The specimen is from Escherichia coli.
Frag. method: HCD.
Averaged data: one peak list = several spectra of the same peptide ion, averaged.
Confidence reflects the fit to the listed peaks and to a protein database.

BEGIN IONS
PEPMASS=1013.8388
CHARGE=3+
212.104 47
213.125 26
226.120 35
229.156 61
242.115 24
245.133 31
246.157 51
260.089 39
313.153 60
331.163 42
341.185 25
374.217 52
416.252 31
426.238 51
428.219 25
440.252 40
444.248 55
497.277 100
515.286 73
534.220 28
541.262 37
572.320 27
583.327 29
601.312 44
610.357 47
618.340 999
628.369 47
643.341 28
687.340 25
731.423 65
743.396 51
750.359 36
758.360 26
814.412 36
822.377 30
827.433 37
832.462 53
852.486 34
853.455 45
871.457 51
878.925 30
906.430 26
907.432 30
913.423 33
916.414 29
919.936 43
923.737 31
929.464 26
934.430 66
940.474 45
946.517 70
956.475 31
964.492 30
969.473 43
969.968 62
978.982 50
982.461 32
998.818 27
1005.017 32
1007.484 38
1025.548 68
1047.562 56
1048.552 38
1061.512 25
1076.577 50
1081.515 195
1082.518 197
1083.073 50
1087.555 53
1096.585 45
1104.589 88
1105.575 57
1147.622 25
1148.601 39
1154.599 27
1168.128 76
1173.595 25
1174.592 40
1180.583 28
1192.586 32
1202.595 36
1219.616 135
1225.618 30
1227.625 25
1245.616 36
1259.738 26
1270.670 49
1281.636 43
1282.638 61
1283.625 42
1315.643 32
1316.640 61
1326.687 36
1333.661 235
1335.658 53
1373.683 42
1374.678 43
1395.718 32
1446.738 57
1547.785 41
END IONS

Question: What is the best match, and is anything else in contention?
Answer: TGTALALDGASFSAQTTLNN(+0.98)GTNTIPFQAR (0.99)

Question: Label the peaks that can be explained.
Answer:
- b3-H2O+, 242.115
- int(PF), 245.133
- y2+, 246.157
- b4-H2O+, 313.153
- b4+, 331.163
- y3+, 374.217
- a5+, 416.252
- b5-H2O+, 426.238
- b5+, 444.248
- b6-H2O+, 497.277
- b6+, 515.286
- y5-NH3+, 601.312
- b7-H2O+, 610.357
- y5+, 618.340
- b7+, 628.369
- y6+, 731.423
- b8+, 743.396
- y7+, 832.462
- b10-H2O+, 853.455
- b10+, 871.457
- b11-H2O+, 940.474
- y8+, 946.517
- y9+, 1047.562
- y9+ isotope, 1048.552
- b12-H2O+, 1087.555
- y10+, 1104.589
- y10+ isotope, 1105.575
- b13-H2O+, 1174.592
- b13+, 1192.586
- y11-NH3+, 1202.595
- y11+, 1219.616
- b14-H2O+, 1245.616
- y12-H2O+, 1315.643
- y12-NH3+, 1316.640
- y12+, 1333.661
- b15-H2O+, 1373.683
- b15-NH3+, 1374.678
- y13+, 1446.738
- y14+, 1547.785

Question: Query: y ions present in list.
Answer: y2, y3, y5, y6, y7, y8, y9, y10, y11, y12, y13 and y14.

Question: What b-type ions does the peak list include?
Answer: b4, b5, b6, b7, b8, b10 and b13.

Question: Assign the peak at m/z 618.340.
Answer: m/z 618.340 is identified as y5+, representing the last 5 residues (PFQAR), charge 1+.